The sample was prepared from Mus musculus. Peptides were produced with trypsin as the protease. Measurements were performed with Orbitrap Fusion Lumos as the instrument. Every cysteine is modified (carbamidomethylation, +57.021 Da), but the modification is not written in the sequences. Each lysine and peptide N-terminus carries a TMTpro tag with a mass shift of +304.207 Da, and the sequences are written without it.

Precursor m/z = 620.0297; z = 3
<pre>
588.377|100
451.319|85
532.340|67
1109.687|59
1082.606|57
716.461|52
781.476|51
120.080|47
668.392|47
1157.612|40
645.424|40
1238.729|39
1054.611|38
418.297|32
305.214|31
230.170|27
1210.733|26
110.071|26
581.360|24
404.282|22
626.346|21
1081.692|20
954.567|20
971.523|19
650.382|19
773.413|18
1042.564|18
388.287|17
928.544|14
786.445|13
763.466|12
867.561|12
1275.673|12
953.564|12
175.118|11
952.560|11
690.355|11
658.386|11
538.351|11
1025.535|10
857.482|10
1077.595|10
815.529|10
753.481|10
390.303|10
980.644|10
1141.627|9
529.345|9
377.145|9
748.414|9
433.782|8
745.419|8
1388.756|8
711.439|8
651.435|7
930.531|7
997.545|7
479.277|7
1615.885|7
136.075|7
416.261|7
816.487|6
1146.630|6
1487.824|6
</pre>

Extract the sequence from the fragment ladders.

The 3+ precursor ion, m/z 620.0297, has neutral mass 1857.067 Da.

Start at 19.018 (water plus a proton) and follow the y series from the C-terminus:
y1 451.319: +432.301 = K(+304.21)
y2 588.377: +137.058 = H
y4 816.487: +228.110 = a gap, perhaps D + L/I, or E + V, or M + P
y5 930.531: +114.044 = N
y6 1077.595: +147.064 = F
Between the last y ion and the whole peptide (MH+): 780.48 = an unread stretch

b ladder as read from the N-terminus, with a proton (1.007) as the base:
b1 418.297: +417.290 = L/I with the terminal +304.21
b2 581.360: +163.063 = Y
b3 668.392: +87.032 = S
b4 781.476: +113.084 = L/I
b5 928.544: +147.068 = F
b7 1157.612: +229.068 = a gap, perhaps D + N
Step from the last b ion to MH+ less water: 682.45 = an unread stretch

Joining the ladders at b 1157.612 and y 816.487: 115.02 = D
Joining the ladders at b 1157.612 and y 588.377: 113.09 = L/I

With a calculated mass of 1857.065 Da, LYSLFNDIHK is the matched peptide. The steps do not tell L from I, so the letters chosen there are not shown by the ladders.

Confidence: 99%
What each peak is:
110.071: immonium H
120.080: immonium F
136.075: immonium Y
305.214: intact tag
377.145: internal-FND
390.303: a1
418.297: b1
451.319: y1
581.360: b2
588.377: y2
650.382: b3-H2O
668.392: b3
753.481: a4
763.466: b4-H2O
781.476: b4
816.487: y4
928.544: b5
930.531: y5
1077.595: y6
1157.612: b7